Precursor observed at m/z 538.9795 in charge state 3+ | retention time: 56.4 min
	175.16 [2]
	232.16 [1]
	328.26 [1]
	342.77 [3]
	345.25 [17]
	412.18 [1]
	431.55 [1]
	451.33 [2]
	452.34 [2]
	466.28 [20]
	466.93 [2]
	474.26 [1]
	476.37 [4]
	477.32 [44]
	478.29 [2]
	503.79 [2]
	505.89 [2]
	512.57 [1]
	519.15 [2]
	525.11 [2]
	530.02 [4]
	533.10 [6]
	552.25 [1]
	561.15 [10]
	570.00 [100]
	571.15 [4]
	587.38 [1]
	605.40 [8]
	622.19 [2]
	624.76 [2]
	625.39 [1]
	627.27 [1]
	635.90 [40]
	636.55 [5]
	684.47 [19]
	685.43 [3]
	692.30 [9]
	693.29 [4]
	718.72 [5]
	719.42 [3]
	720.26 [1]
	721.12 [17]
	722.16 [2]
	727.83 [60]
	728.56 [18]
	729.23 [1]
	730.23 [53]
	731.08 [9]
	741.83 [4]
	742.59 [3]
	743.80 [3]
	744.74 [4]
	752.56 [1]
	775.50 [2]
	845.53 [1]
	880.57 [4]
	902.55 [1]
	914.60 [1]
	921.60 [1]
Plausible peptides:
#1 [TMTpro]-GDQLGRPLELGR (99%)
Modifications: a TMTpro tag on the N-terminus
Formula: C63[13C]7H120N20[15N]2O21
Calculated mass: 1613.9174 Da
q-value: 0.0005
Peaks accounted for:
	175.16 [2] "?"
	232.16 [1] "?"
	328.26 [1] "?"
	342.77 [3] "y6++"
	345.25 [17] "y3"
	412.18 [1] "?"
	431.55 [1] "?"
	451.33 [2] "?"
	452.34 [2] "?"
	466.28 [20] "b6++"
	466.93 [2] "?"
	474.26 [1] "?"
	476.37 [4] "?"
	477.32 [44] "b2"
	478.29 [2] "b2 13C"
	503.79 [2] "?"
	505.89 [2] "?"
	512.57 [1] "?"
	519.15 [2] "?"
	525.11 [2] "?"
	530.02 [4] "?"
	533.10 [6] "precursor-H2O+++"
	552.25 [1] "?"
	561.15 [10] "y10-H2O++"
	570.00 [100] "y10++"
	571.15 [4] "?"
	587.38 [1] "?"
	605.40 [8] "b3"
	622.19 [2] "?"
	624.76 [2] "?"
	625.39 [1] "?"
	627.27 [1] "?"
	635.90 [40] "b9++"
	636.55 [5] "?"
	684.47 [19] "y6"
	685.43 [3] "y6 13C"
	692.30 [9] "b10++"
	693.29 [4] "?"
	718.72 [5] "?"
	719.42 [3] "?"
	720.26 [1] "?"
	721.12 [17] "b11++"
	722.16 [2] "?"
	727.83 [60] "?"
	728.56 [18] "?"
	729.23 [1] "?"
	730.23 [53] "?"
	731.08 [9] "?"
	741.83 [4] "?"
	742.59 [3] "?"
	743.80 [3] "?"
	744.74 [4] "?"
	752.56 [1] "?"
	775.50 [2] "?"
	845.53 [1] "?"
	880.57 [4] "y8-NH3"
	902.55 [1] "?"
	914.60 [1] "?"
	921.60 [1] "?"

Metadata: The material is from Streptomyces venezuelae. Conditions of this sample: strain: NRRL B-65442; material: mycelium from agar colonies; time: 5 days; mixed channels: wild type and mtrA deletion, each on MYM agar and R2YE agar; genome: NZ_CP018074.1. Proteolysis: trypsin. Note that the data were acquired on Orbitrap Eclipse with CID fragmentation. Low-resolution MS/MS; allow 0.5 m/z on fragment masses.